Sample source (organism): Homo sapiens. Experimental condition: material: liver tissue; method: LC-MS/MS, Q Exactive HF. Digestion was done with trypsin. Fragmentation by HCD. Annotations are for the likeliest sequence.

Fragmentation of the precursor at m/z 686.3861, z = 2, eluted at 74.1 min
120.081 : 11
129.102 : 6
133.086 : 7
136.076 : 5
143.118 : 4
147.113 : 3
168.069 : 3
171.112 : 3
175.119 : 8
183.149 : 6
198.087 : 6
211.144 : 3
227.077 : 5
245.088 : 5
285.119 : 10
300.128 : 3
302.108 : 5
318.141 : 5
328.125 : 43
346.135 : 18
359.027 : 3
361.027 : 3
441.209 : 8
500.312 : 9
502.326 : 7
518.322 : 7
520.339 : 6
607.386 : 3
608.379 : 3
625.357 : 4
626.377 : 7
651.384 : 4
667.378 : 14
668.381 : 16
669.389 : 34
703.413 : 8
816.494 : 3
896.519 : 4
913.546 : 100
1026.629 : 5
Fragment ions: 175.119 y1, 703.413 y6, 816.494 y7, 913.546 y8, 1026.629 y9, 245.088 b2, 346.135 b3, 896.519 y8-NH3, 227.077 b2-H2O, 328.125 b3-H2O, 441.209 b4-H2O, 318.141 a3, 183.149 LP-CO internal, 211.144 LP internal
What it could be:
  [Carbamyl]-SNTLPISLQSIR	secure, 99%
Mods: carbamylation on the N-terminus
Molecular formula: C58H102N18O20
Theoretical neutral mass: 1370.7518 Da
Precursor error: +4.3 ppm
Cleavages seen: 6 of 11
Source protein: Leucine-rich PPR motif-containing protein, mitochondrial (LRPPRC, P42704)
Location: 530-541
Organism: Homo sapiens
Precursor neutral mass: 1370.758 Da
Residues whose order the peaks leave open: S1-N2, S7-I11